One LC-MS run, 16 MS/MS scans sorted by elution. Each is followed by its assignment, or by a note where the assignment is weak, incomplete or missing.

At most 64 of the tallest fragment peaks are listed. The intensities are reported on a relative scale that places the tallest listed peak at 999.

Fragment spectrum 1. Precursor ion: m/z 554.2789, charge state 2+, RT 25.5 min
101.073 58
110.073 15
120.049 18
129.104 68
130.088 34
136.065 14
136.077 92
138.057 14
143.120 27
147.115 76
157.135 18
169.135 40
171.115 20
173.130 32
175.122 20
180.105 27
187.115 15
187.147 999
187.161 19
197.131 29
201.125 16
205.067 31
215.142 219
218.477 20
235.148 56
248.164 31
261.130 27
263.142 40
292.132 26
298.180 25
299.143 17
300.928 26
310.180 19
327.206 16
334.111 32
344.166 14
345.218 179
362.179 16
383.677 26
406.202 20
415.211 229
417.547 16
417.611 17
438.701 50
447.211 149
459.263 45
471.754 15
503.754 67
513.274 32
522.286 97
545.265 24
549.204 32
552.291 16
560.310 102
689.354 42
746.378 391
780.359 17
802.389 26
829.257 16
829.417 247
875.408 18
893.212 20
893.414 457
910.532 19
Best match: TLM(ox)GETNPTK [99%]
Monoisotopic mass: 1106.5278 Da | Error: +14.0 ppm | Share of listed intensity explained: 78%
Assigned peaks: y1 at 147.115, y2 at 248.164, y3 at 345.218, y4 at 459.263, y5 at 560.310, y6 at 689.354, y7 at 746.378, y8 at 893.414, y8^2 at 447.211, y9^2 at 503.754, b2 at 215.142, b3 at 362.179, y1-H2O at 129.104, y1-NH3 at 130.088, y3-H2O at 327.206, y8-CH4SO at 829.417, y8-H2O at 875.408, y8-CH4SO^2 at 415.211, y8-NH3^2 at 438.701, y9-CH4SO^2 at 471.754, b2-H2O at 197.131, b3-CH4SO at 298.180, b3-H2O at 344.166, a2 at 187.147, M(ox)G internal at 205.067, LM(ox) internal at 261.130, M(ox)GE internal at 334.111

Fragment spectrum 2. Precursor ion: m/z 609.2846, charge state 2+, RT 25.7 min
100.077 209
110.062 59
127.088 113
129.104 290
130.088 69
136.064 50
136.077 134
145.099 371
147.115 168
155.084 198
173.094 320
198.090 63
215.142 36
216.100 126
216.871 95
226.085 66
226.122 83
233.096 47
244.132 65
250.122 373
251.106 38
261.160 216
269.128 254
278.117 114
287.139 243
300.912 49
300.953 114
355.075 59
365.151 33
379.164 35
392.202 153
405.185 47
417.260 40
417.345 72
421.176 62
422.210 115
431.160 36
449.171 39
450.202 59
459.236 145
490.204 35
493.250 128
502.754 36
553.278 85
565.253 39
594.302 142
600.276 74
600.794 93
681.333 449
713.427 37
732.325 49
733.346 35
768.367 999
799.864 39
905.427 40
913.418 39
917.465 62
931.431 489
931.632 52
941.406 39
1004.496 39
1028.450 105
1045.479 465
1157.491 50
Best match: ATNYSSTTMNK [99%]
Monoisotopic mass: 1216.5394 Da | Error: +12.5 ppm | Share of listed intensity explained: 76%
Assigned peaks: y1 at 147.115, y2 at 261.160, y3 at 392.202, y4 at 493.250, y5 at 594.302, y6 at 681.333, y7 at 768.367, y8 at 931.431, y9 at 1045.479, b2 at 173.094, b3 at 287.139, b4 at 450.202, y1-H2O at 129.104, y1-NH3 at 130.088, y2-NH3 at 244.132, y8-H2O at 913.418, y9-NH3 at 1028.450, y10-NH3^2 at 565.253, b2-H2O at 155.084, b3-H2O at 269.128, a2 at 145.099, a4 at 422.210, p-H2O^2 at 600.276, TN-H2O internal at 198.090, TN internal at 216.100, YS-H2O internal at 233.096, NY-CO internal at 250.122, YS internal at 251.106, NY internal at 278.117, NYS internal at 365.151, TNY internal at 379.164, immonium Y at 136.077

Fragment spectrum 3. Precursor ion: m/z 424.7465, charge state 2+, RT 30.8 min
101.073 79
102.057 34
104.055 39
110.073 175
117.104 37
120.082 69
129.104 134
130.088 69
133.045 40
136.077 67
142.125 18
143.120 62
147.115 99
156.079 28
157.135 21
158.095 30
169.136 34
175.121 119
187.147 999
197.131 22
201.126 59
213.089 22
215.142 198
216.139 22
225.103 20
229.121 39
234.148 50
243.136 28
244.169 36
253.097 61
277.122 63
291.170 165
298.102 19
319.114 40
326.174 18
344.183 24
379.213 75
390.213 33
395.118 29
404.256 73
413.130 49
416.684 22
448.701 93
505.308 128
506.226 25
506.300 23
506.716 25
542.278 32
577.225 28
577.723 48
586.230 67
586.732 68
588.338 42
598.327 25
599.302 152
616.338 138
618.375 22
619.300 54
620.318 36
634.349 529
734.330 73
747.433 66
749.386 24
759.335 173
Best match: TLETIGSK [99%]
Monoisotopic mass: 847.4651 Da | Error: +15.7 ppm | Share of listed intensity explained: 54%
Assigned peaks: y1 at 147.115, y2 at 234.148, y3 at 291.170, y4 at 404.256, y5 at 505.308, y6 at 634.349, y7 at 747.433, b2 at 215.142, b3 at 344.183, y1-H2O at 129.104, y1-NH3 at 130.088, y2-H2O at 216.139, y6-H2O at 616.338, b2-H2O at 197.131, b3-H2O at 326.174, a2 at 187.147, LE internal at 243.136, immonium E at 102.057

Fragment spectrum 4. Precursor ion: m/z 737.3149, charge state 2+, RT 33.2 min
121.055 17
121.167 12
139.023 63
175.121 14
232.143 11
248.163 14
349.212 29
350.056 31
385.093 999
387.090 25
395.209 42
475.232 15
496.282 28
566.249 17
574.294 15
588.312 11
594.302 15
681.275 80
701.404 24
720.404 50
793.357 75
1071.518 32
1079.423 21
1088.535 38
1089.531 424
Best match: MRYDDPEGDYGR [90%]
Monoisotopic mass: 1472.5990 Da | Error: +11.0 ppm | Share of listed intensity explained: 12%
Assigned peaks: y1 at 175.121, y2 at 232.143, y3 at 395.209, y7 at 793.357, b4 at 566.249, b5 at 681.275, b9 at 1079.423

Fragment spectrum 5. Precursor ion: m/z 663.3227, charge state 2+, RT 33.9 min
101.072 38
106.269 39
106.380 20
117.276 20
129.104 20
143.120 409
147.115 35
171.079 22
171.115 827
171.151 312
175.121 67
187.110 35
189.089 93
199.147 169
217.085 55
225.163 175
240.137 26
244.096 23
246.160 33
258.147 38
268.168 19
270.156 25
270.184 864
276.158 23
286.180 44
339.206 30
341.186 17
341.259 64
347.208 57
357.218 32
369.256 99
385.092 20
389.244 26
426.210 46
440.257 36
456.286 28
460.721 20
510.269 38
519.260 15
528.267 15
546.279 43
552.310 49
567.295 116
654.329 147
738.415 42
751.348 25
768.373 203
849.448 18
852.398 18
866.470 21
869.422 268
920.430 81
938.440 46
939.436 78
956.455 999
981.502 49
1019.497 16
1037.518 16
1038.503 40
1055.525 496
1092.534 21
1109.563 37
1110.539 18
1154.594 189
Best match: SEQDQSVYLEK [90%]
Monoisotopic mass: 1324.6147 Da | Error: +12.2 ppm | Share of listed intensity explained: 9%
Assigned peaks: y1 at 147.115, y2 at 276.158, y3 at 389.244, y4 at 552.310, y6 at 738.415, y7 at 866.470, y8 at 981.502, y9 at 1109.563, b2 at 217.085, y1-H2O at 129.104, y2-H2O at 258.147, y7-NH3 at 849.448, y9-NH3 at 1092.534, y9-H2O^2 at 546.279, a2 at 189.089, immonium Q at 101.072
Apparently also in the isolation window: AVVVSTNSGYTAR, charge 2, m/z 662.85; its peaks: b2 at 171.115, y1 at 175.121, y2 at 246.160, b3 at 270.184, y3 at 347.208, b4 at 369.256, b5 at 456.286, y4 at 510.269, y5 at 567.295, y6 at 654.329, y7 at 768.373, y8 at 869.422, y9 at 956.455, y10 at 1055.525, y11 at 1154.594

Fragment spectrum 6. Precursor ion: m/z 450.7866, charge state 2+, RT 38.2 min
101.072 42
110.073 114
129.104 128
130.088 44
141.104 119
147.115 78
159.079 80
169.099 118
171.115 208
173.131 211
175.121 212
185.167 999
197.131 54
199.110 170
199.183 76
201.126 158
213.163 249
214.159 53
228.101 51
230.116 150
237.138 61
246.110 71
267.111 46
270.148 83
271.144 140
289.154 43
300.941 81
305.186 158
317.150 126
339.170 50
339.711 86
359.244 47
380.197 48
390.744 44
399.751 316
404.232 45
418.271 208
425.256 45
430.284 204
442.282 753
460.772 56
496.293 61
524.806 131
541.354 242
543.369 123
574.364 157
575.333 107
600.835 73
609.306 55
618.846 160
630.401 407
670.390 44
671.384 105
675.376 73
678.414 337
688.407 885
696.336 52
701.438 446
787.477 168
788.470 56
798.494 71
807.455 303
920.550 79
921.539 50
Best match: LVNGVLGTK [99%]
Monoisotopic mass: 899.5440 Da | Error: +16.2 ppm | Share of listed intensity explained: 34%
Assigned peaks: y1 at 147.115, y3 at 305.186, y4 at 418.271, y6 at 574.364, y7 at 688.407, y8 at 787.477, b2 at 213.163, y1-H2O at 129.104, y1-NH3 at 130.088, y4-NH3^2 at 201.126, y7-H2O at 670.390, y7-NH3 at 671.384, a2 at 185.167, VNG internal at 271.144
Apparently also in the isolation window: ISTGAIEHVPVAR, charge 3, m/z 450.59; its peaks: y1 at 175.121, y4 at 442.282, y5 at 541.354, y6 at 678.414, y7 at 807.455

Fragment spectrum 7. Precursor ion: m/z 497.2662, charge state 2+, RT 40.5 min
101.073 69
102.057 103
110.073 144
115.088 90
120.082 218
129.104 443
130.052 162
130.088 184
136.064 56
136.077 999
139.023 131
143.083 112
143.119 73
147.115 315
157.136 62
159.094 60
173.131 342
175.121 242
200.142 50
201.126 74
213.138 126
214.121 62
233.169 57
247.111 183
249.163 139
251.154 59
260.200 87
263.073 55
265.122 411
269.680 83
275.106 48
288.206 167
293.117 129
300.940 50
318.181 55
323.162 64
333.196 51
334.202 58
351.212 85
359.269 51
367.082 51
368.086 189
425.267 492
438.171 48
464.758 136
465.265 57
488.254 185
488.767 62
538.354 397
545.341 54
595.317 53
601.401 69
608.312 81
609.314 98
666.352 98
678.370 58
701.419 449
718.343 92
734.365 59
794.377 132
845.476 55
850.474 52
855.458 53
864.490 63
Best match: EYYLHLR [99%]
Monoisotopic mass: 992.5080 Da | Error: +9.9 ppm | Share of listed intensity explained: 43%
Assigned peaks: y1 at 175.121, y2 at 288.206, y3 at 425.267, y4 at 538.354, y4^2 at 269.680, y5 at 701.419, y5^2 at 351.212, y6 at 864.490, b2 at 293.117, b2-H2O at 275.106, b3-H2O at 438.171, a1 at 102.057, a2 at 265.122, LH internal at 251.154, immonium H at 110.073, immonium Y at 136.077

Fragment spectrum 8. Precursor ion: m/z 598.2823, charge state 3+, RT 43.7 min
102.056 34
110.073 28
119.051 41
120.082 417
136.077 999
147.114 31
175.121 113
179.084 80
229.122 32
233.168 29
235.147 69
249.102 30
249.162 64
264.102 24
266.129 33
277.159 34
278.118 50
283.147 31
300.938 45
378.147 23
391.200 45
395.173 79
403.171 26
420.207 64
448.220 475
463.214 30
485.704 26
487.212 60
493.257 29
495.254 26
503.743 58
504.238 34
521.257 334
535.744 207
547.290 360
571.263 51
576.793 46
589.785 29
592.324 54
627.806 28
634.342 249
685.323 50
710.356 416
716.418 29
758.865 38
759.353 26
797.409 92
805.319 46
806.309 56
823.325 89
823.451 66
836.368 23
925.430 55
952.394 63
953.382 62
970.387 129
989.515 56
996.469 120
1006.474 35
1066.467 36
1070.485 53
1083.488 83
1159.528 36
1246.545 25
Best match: QHEPDSEFLYVGSER [99%]
Monoisotopic mass: 1791.8064 Da | Error: +10.4 ppm | Share of listed intensity explained: 59%
Assigned peaks: y1 at 175.121, y3 at 391.200, y4 at 448.220, y5 at 547.290, y6 at 710.356, b2 at 266.129, b3 at 395.173, b7 at 823.325, b8^2 at 485.704, b9 at 1083.488, b10 at 1246.545, b2-NH3 at 249.102, b3-NH3 at 378.147, b7-H2O at 805.319, b7-NH3 at 806.309, b8-H2O at 952.394, b8-NH3 at 953.382, b9-NH3 at 1066.467, LY-CO internal at 249.162, LY internal at 277.159, immonium E at 102.056, immonium H at 110.073, immonium F at 120.082, immonium Y at 136.077
Apparently also in the isolation window: LNQHVMSDAYLTNMR, charge 3, m/z 598.29; its peaks: y3 at 420.207, b4 at 493.257, y4 at 521.257, b5 at 592.324, y5 at 634.342, y6 at 797.409, b8 at 925.430, b9 at 996.469, b10 at 1159.528

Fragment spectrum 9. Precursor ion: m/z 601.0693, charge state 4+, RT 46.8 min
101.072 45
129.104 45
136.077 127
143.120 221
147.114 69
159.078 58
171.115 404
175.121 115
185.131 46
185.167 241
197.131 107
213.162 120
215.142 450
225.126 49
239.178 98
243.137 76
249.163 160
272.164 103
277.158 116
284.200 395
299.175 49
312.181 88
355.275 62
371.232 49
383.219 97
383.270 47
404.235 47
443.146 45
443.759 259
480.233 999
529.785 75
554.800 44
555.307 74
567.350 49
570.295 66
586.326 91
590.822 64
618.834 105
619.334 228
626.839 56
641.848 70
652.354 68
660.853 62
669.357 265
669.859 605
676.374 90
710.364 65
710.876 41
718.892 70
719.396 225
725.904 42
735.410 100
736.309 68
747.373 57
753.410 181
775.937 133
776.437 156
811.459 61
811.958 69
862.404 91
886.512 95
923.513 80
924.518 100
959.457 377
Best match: YLAESGDPVGLQIGDPHQVIHR [90%]
Monoisotopic mass: 2400.2186 Da | Error: +12.3 ppm | Share of listed intensity explained: 18%
Assigned peaks: y1 at 175.121, y2 at 312.181, y7 at 886.512, y7^2 at 443.759, y9^2 at 529.785, y10^2 at 586.326, y13^2 at 735.410, b2 at 277.158, y11-NH3^2 at 641.848, y14-H2O^2 at 775.937, y14-NH3^2 at 776.437, a2 at 249.163, immonium Q at 101.072, immonium Y at 136.077
Apparently also in the isolation window: EIPDDDIAWK, charge 2, m/z 601.30; its peaks: y1 at 147.114, b2 at 243.137, y3 at 404.235, y6 at 747.373, y7 at 862.404, y8 at 959.457

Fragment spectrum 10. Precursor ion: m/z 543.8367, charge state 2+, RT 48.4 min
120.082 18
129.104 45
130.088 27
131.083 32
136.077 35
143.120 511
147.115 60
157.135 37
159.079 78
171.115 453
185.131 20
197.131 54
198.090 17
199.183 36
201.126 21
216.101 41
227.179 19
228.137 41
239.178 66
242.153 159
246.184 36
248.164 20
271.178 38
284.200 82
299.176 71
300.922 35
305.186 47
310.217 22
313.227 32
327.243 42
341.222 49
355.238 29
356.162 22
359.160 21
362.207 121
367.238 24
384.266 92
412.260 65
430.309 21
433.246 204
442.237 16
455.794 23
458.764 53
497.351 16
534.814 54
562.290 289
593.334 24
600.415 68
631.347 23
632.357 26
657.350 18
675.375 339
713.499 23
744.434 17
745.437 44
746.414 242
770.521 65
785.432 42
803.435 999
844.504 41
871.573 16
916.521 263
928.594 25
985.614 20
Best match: TGGTGLGLAIVK [90%]
Monoisotopic mass: 1085.6445 Da | Error: +13.2 ppm | Share of listed intensity explained: 11%
Assigned peaks: y1 at 147.115, y2 at 246.184, y4 at 430.309, y6 at 600.415, y7 at 713.499, y8 at 770.521, y9 at 871.573, y10 at 928.594, y11 at 985.614, b2 at 159.079, b3 at 216.101, y1-H2O at 129.104, y1-NH3 at 130.088, y10-H2O^2 at 455.794, b3-H2O at 198.090, b5-H2O at 356.162, a2 at 131.083
Apparently also in the isolation window: GLLGAIEAGGTK, charge 2, m/z 543.82; its peaks: b2 at 171.115, y2 at 248.164, b3 at 284.200, y3 at 305.186, b4 at 341.222, y4 at 362.207, b5 at 412.260, y5 at 433.246, y6 at 562.290, y7 at 675.375, y8 at 746.414, y9 at 803.435, y10 at 916.521

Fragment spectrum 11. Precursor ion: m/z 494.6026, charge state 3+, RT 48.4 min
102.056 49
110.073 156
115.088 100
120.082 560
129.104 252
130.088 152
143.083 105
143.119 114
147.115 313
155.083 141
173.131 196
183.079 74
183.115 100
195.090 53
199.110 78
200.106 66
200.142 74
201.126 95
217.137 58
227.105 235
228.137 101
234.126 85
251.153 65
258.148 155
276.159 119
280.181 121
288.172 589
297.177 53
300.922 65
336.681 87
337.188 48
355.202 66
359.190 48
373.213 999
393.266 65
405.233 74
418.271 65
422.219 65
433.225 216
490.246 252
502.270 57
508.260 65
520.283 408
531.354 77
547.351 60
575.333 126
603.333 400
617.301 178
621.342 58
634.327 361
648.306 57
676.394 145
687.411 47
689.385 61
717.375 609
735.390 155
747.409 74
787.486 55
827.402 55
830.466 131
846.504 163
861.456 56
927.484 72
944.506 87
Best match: EALHGINLNFPEK [99%]
Monoisotopic mass: 1480.7674 Da | Error: +12.5 ppm | Share of listed intensity explained: 68%
Assigned peaks: y1 at 147.115, y2 at 276.159, y3 at 373.213, y4 at 520.283, y5 at 634.327, y6 at 747.409, y7 at 861.456, b5 at 508.260, b6 at 621.342, b7 at 735.390, y1-H2O at 129.104, y1-NH3 at 130.088, y2-H2O at 258.148, y3-H2O at 355.202, y4-H2O at 502.270, y5-NH3 at 617.301, b2-H2O at 183.079, b4-H2O at 433.225, b5-H2O at 490.246, b6-H2O at 603.333, b7-H2O at 717.375, b7-H2O^2 at 359.190, b8-H2O at 830.466, b9-H2O at 944.506, a1 at 102.056, HG internal at 195.090, PE-CO internal at 199.110, IN-CO internal at 200.142, PE internal at 227.105, IN internal at 228.137, LH internal at 251.153, HGIN internal at 422.219, immonium H at 110.073, immonium F at 120.082

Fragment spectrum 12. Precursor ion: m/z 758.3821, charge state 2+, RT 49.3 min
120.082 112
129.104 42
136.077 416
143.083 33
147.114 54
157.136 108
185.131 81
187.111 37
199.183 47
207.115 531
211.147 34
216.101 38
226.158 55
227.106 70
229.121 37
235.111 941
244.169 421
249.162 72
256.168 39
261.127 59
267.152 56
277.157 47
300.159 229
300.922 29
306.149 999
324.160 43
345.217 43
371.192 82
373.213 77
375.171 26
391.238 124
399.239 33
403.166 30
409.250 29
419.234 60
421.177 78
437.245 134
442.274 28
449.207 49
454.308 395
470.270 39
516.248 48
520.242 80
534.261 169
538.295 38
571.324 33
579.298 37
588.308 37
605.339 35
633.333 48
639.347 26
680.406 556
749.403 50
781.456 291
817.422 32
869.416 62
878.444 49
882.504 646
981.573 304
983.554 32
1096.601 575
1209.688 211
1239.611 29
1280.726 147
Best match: IYEQLGFEYPEK [55%]; or IYEQLGFEYEPK [35%]
Two adjacent residues could be the other way round.
Assigned peaks under the best match: y1 at 147.114, y3 at 373.213, y7 at 869.416, y10 at 1239.611, b2 at 277.157, b4 at 534.261, y1-H2O at 129.104, b4-H2O at 516.248, a2 at 249.162, immonium F at 120.082, immonium Y at 136.077
Apparently also in the isolation window: YAALDVTTPEPLPK, charge 2, m/z 757.92; its peaks: b2 at 235.111, y2 at 244.169, b3 at 306.149, b4 at 419.234, y4 at 454.308, b6 at 633.333, y6 at 680.406, y7 at 781.456, y8 at 882.504, y9 at 981.573, y10 at 1096.601, y11 at 1209.688, y12 at 1280.726

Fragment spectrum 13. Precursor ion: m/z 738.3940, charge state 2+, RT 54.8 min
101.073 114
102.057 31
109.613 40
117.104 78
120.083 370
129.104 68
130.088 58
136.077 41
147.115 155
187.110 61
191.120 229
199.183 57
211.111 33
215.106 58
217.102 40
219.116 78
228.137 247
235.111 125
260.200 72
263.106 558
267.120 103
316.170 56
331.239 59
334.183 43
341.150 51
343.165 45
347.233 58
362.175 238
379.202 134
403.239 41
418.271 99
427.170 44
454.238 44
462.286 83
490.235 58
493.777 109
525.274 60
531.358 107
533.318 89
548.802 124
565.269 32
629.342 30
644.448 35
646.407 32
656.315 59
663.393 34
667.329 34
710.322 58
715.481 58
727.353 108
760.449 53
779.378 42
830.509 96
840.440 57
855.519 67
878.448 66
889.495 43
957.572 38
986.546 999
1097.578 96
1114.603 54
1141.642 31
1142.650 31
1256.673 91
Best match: FDVQPENLAMAIK [99%]
Monoisotopic mass: 1474.7490 Da | Error: +16.6 ppm | Share of listed intensity explained: 65%
Assigned peaks: y1 at 147.115, y2 at 260.200, y3 at 331.239, y5 at 533.318, y6 at 646.407, y7 at 760.449, y8 at 889.495, y9 at 986.546, y9^2 at 493.777, y10 at 1114.603, b2 at 263.106, b3 at 362.175, b4 at 490.235, y1-H2O at 129.104, y1-NH3 at 130.088, y10-NH3 at 1097.578, y10-H2O^2 at 548.802, a2 at 235.111, a3 at 334.183, DV-CO internal at 187.110, DV internal at 215.106, VQ internal at 228.137, PEN internal at 341.150, DVQ internal at 343.165, VQPE internal at 454.238, PENLA internal at 525.274, PENLAM internal at 656.315, immonium Q at 101.073, immonium E at 102.057, immonium F at 120.083

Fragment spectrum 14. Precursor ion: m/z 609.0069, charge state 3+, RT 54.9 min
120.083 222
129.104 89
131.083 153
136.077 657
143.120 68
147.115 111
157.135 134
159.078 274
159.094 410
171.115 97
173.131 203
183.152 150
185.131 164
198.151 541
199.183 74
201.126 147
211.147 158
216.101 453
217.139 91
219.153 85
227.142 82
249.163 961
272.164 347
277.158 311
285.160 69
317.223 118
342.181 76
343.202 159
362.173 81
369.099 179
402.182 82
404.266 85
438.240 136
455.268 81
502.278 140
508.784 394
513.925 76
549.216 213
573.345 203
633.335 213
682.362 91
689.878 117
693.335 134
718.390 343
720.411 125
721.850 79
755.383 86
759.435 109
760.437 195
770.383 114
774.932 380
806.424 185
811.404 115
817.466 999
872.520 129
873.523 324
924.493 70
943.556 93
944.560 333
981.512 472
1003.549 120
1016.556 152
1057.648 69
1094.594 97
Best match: YIIGLGNIGLEYDKTR [99%]
Monoisotopic mass: 1823.9781 Da | Error: +11.3 ppm | Share of listed intensity explained: 31%
Assigned peaks: y3 at 404.266, y5 at 682.362, y6 at 811.404, y7 at 924.493, y8 at 981.512, y9 at 1094.594, y11^2 at 633.335, y12^2 at 689.878, y13^2 at 718.390, y14^2 at 774.932, b2 at 277.158, a2 at 249.163, LGN internal at 285.160, GLGN internal at 342.181, immonium Y at 136.077
Apparently also in the isolation window: SALALDDIVAVK, charge 2, m/z 607.86; its peaks: y1 at 147.115, b2 at 159.078, b3 at 272.164, y3 at 317.223, b4 at 343.202, y7 at 759.435, y8 at 872.520, y9 at 943.556

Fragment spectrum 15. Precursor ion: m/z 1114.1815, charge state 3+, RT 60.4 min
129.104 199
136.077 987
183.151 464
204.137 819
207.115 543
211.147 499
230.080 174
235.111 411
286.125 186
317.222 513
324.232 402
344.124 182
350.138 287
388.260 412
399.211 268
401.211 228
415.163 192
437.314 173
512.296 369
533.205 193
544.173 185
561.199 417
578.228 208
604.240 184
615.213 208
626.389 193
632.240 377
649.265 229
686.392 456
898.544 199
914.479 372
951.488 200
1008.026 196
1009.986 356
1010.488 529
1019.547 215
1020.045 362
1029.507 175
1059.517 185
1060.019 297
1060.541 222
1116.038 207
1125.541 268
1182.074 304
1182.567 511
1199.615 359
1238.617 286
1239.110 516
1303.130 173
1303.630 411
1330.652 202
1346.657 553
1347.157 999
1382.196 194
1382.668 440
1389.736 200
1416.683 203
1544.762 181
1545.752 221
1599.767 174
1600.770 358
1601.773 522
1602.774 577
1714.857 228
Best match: YADNNASELNMVFQFEHMGLDNNPNSALGK [99%]
Monoisotopic mass: 3339.4925 Da | Error: +9.0 ppm | Share of listed intensity explained: 60%
Assigned peaks: y2 at 204.137, y3 at 317.222, y4 at 388.260, y7 at 686.392, y9 at 914.479, y10 at 1029.507, y12 at 1199.615, y13 at 1330.652, y18^2 at 1009.986, y19^2 at 1059.517, y21^2 at 1182.074, y22^2 at 1238.617, y23^2 at 1303.130, y24^2 at 1346.657, b2 at 235.111, b3 at 350.138, b5 at 578.228, b6 at 649.265, y1-H2O at 129.104, y20-H2O^2 at 1116.038, b5-NH3 at 561.199, b6-NH3 at 632.240, a2 at 207.115, DNN internal at 344.124, ASEL internal at 401.211, ADNN internal at 415.163, immonium Y at 136.077, y18^2 M+1 at 1010.488, y19^2 M+1 at 1060.019, y21^2 M+1 at 1182.567, y22^2 M+1 at 1239.110, y23^2 M+1 at 1303.630, y24^2 M+1 at 1347.157

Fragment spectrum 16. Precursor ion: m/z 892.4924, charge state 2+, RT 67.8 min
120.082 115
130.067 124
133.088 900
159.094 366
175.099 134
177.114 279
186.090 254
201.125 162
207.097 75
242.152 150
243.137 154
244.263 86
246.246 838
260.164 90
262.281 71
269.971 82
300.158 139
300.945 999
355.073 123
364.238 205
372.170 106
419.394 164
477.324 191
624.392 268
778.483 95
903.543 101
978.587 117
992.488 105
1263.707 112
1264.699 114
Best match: LIHLFPSIGMATWGQL [90%]
Monoisotopic mass: 1782.9491 Da | Error: +11.8 ppm | Share of listed intensity explained: 32%
Assigned peaks: y2 at 260.164, b3 at 364.238, b4 at 477.324, b5 at 624.392, b9 at 978.587, y2-H2O at 242.152, y2-NH3 at 243.137, y3-NH3 at 300.158, b12-H2O at 1263.707, WGQ internal at 372.170, immonium F at 120.082, immonium W at 159.094, b12-H2O M+1 at 1264.699

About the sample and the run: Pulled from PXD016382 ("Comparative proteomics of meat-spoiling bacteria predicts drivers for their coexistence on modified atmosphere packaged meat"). Experimental condition: material: bacterial cells; medium: meat simulation medium; time: exponential growth phase. Digestion protease: trypsin. Instrument: Q Exactive HF-X; fragmentation: HCD.